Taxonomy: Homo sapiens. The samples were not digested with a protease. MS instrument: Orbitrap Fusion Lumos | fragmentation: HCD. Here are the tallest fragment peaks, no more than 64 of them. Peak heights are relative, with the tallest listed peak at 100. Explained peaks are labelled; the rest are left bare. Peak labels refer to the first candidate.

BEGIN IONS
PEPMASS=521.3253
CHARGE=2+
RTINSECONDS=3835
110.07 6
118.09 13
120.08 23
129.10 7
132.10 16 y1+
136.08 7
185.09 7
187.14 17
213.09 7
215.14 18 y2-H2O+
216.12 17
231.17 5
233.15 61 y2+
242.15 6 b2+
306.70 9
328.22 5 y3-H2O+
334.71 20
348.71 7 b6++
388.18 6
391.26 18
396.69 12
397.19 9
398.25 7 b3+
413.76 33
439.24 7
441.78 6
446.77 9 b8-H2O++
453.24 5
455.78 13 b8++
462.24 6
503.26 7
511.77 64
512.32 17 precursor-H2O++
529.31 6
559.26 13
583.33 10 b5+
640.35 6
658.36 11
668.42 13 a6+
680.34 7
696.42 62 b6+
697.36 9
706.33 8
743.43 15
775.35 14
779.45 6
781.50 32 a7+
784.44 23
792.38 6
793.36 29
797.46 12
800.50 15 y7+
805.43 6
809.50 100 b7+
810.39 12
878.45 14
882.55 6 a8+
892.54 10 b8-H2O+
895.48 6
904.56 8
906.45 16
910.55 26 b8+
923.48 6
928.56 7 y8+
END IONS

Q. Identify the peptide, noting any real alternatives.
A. LQRQGLLTI
P(correct): 99%

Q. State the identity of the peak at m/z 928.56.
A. The ion observed at m/z 928.56 is y8+. It represents the last 8 residues (QRQGLLTI), charge 1+.

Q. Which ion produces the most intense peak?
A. m/z 809.50 is due to b7+, that is, the first 7 residues (LQRQGLL), charge 1+.